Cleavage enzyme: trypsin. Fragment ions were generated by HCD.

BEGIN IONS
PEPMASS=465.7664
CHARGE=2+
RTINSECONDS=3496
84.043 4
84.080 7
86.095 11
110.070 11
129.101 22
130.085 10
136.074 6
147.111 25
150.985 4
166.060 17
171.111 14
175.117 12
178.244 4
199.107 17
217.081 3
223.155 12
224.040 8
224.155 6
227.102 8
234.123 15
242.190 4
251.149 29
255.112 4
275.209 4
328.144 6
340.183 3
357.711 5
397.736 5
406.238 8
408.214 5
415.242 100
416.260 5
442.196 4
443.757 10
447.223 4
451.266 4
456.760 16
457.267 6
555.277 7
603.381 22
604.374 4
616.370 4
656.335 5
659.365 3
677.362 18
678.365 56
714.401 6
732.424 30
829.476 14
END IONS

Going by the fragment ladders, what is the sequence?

The uncharged mass of the precursor at m/z 465.7664 (2+) is 929.518 Da.

y ladder, read from the C-terminal end, beginning with water plus a proton (19.018):
y1 147.111: +128.093 = K
y2 275.209: +128.098 = K
y? 603.381: +328.172 = a gap of unknown composition
y? 732.424: +129.043 = E
y? 829.476: +97.052 = P
Last y ion to whole peptide (MH+): 101.05 = T

b series, read from the N-terminus, starting from a proton (1.007):
b2 199.107: +198.100 = a gap (could be P + T, in either order)
b3 328.144: +129.037 = E

Combined: TPE[gap 328.172]KK. These steps give only the mass of each gap.

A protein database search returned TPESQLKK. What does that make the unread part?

SQL weighs 328.175, for the gap of 328.172.
Whole peptide: calculated 929.518 Da, measured 929.518.

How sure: confident, 98%
Marked peaks:
415.24,y7²⁺
732.42,y6
147.11,y1
129.10,y1-H2O
603.38,y5
199.11,b2
456.76,precursor-H2O²⁺
829.48,y7
171.11,a2
86.10,imm L/I
130.09,y1-NH3
406.24,y7-H2O²⁺
227.10,internal PE
555.28,internal PESQL
84.08,imm K-NH3
328.14,b3
357.71,y6-H2O²⁺
442.20,internal PESQ
84.04,imm E-H2O
275.21,y2
217.08,internal ES